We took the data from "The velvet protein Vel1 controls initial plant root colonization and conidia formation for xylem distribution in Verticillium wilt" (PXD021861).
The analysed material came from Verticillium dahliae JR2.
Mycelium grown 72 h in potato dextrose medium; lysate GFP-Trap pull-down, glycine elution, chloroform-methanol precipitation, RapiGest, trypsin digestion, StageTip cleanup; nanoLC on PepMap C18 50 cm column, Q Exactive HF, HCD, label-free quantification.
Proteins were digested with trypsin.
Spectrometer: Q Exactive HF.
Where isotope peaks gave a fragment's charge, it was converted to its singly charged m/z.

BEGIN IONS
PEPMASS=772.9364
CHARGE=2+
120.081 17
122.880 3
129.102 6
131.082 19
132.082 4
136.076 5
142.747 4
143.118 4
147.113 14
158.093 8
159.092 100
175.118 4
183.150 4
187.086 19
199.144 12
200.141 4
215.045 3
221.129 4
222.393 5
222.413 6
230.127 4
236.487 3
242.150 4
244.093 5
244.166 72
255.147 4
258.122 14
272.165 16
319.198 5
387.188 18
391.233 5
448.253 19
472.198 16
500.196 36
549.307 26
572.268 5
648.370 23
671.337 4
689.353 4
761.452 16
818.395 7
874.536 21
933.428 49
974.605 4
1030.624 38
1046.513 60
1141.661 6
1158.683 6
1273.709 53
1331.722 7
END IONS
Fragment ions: y1+ 147.113; y3+ 391.233; y4+ 448.253; y5+ 549.307; y6+ 648.370; y7+ 761.452; y8+ 874.536; y10+ 1030.624; y11+ 1158.683; y12+ 1273.709; b3+ 387.188; b5+ 572.268; b6+ 671.337; y1-H2O+ 129.102; y11-NH3+ 1141.661; a1+ 131.082; a2+ 244.166; internal DQ 244.093; imm(F) 120.081
Best match: [Carbamidomethyl]-TLDQGVLLVTGPFK
How sure: 50%